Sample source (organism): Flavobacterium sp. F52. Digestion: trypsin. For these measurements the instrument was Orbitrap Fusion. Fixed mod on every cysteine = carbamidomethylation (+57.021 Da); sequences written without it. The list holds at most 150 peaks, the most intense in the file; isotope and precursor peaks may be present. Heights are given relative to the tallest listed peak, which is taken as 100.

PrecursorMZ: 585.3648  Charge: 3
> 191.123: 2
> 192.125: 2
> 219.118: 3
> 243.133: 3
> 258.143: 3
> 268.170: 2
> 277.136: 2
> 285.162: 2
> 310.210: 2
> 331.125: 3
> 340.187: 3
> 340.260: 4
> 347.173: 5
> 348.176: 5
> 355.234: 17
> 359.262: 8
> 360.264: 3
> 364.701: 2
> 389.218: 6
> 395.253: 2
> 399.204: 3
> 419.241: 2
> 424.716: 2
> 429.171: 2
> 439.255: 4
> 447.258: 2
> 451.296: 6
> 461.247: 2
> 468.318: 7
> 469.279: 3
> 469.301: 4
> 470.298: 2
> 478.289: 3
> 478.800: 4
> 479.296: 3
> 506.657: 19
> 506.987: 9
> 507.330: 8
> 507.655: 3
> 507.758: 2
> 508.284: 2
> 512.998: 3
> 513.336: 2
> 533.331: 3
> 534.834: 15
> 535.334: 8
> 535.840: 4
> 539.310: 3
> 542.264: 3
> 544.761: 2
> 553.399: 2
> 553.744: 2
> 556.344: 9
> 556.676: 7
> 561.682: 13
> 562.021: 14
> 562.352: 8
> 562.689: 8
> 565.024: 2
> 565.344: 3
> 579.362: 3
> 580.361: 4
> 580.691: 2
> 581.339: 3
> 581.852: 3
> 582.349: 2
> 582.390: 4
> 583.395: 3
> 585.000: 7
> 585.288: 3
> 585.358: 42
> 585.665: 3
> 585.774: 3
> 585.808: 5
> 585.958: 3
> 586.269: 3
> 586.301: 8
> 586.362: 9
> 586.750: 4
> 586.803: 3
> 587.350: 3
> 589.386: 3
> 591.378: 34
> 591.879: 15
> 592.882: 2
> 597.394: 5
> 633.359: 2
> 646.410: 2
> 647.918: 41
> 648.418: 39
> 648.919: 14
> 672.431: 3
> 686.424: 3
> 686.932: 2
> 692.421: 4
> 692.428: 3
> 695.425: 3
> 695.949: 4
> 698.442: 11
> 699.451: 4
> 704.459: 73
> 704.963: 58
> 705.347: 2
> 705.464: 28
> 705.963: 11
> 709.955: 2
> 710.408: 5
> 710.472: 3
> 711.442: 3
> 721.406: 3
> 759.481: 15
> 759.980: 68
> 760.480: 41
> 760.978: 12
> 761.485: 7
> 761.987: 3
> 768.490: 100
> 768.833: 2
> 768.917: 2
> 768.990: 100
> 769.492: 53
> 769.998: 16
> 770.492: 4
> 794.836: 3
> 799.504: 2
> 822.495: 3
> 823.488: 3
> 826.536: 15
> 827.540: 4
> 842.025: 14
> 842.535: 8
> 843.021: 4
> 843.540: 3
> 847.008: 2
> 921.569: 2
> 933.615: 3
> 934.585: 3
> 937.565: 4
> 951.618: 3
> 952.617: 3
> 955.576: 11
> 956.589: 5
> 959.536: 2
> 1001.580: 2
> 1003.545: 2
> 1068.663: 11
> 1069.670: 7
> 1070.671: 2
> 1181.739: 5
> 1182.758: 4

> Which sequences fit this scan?
AFQLLLLEKLPELVK - 99%

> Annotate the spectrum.
359.262 = y3; 698.442 = y6; 826.536 = y7; 955.576 = y8; 478.289 = y8^2; 1068.663 = y9; 534.834 = y9^2; 1181.739 = y10; 591.378 = y10^2; 647.918 = y11^2; 704.459 = y12^2; 768.490 = y13^2; 842.025 = y14^2; 561.682 = y14^3; 347.173 = b3; 686.424 = b6; 799.504 = b7; 470.298 = y4-H2O; 937.565 = y8-H2O; 695.949 = y12-NH3^2; 759.481 = y13-H2O^2; 759.980 = y13-NH3^2; 579.362 = p-H2O^3; 243.133 = int(LE); 258.143 = int(EK); 340.187 = int(LPE); 340.260 = int(LLL); 355.234 = int(QLL); 389.218 = int(FQL); 439.255 = int(PELV); 468.318 = int(QLLL); 469.301 = int(LLLE); 360.264 = y3 13C; 535.334 = y9^2 13C; 535.840 = y9^2 13C2; 562.021 = y14^3 13C; 562.352 = y14^3 13C2; 562.689 = y14^3 13C3; 591.879 = y10^2 13C; 648.418 = y11^2 13C; 648.919 = y11^2 13C2; 699.451 = y6 13C; 704.963 = y12^2 13C; 705.464 = y12^2 13C2; 705.963 = y12^2 13C3; 760.480 = y13-NH3^2 13C; 760.978 = y13-NH3^2 13C2; 761.485 = y13-NH3^2 13C3; 768.990 = y13^2 13C; 769.492 = y13^2 13C2; 769.998 = y13^2 13C3; 827.540 = y7 13C; 1069.670 = y9 13C; 1070.671 = y9 13C2